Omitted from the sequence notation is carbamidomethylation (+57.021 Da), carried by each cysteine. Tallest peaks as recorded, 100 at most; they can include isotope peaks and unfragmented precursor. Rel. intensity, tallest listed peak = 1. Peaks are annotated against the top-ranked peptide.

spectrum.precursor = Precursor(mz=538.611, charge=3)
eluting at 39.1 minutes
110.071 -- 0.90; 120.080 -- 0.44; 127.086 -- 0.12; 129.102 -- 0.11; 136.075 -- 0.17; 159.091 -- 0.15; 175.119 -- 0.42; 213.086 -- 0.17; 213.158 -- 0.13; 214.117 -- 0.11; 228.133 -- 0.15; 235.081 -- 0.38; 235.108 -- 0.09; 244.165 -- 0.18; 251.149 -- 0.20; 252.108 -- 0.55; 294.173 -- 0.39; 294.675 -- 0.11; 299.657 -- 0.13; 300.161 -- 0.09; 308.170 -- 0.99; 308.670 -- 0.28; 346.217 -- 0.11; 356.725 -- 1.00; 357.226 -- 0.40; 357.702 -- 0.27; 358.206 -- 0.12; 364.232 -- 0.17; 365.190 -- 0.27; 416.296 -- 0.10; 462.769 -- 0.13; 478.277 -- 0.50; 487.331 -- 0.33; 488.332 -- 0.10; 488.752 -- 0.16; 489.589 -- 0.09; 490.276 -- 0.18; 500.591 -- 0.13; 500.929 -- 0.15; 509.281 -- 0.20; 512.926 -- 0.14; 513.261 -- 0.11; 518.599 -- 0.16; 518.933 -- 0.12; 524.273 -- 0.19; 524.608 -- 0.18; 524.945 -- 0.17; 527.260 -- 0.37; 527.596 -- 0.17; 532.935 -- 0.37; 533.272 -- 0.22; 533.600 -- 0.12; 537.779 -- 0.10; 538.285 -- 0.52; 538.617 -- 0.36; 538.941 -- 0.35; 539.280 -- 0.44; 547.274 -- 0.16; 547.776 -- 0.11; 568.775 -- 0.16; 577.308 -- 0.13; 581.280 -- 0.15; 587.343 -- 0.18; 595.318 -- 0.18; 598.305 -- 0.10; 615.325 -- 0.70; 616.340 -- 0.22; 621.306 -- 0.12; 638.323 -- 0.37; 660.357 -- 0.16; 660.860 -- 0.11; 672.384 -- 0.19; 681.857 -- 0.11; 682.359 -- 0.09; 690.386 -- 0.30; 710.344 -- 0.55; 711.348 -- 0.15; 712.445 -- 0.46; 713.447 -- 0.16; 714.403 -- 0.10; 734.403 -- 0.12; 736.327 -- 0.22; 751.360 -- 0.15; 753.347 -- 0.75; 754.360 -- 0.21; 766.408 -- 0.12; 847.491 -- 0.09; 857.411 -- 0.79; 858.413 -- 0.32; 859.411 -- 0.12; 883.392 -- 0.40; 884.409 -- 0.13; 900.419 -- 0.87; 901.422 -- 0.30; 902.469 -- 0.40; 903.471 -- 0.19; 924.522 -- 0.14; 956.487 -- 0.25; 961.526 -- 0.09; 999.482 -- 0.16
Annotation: y1 +R (175.119), y2 +K(carb) (346.217), y3 +Y (509.281), y4 +E (638.323), y5 +D (753.347), y6 +F (900.419), y7 +V (999.482), y8++ +H (568.775), y10++ +LL (681.857), y11+++ +H (500.591), b2 +NH (252.108), b3 +L (365.190), b4 +L (478.277), b5 +H (615.325), b5++ (308.170), b6 +V (714.403), b6++ (357.702), b8++ +FD (488.752), y5-NH3 (736.327), y6-NH3 (883.392), b2-NH3 (235.081), b5-NH3 (598.305), b5-NH3++ (299.657), precursor-NH3+++ (532.935), int. HL (251.149), int. HLL (364.232), imm(H) (110.071), imm(F) (120.080), imm(Y) (136.075), b5-NH3++ isotope (300.161), b5++ isotope (308.670), b6++ isotope (358.206), y11+++ isotope (500.929), precursor-NH3+++ isotope (533.272), y10++ isotope (682.359), y6 isotope (901.422)
Peptide: NHLLHVFDEYK(carb)R [90%]
Calculated monoisotopic mass: 1612.8110 Da
Bonds covered: 11 of 11
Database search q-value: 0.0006
Order not shown by the fragments: none

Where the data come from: Organism: Homo sapiens. Sample conditions: material: colon biopsy tissue; clinical group: severe ulcerative colitis; treatment: none (no infliximab history). The protease used was trypsin. Spectra were recorded on Orbitrap Exploris 480 using HCD fragmentation.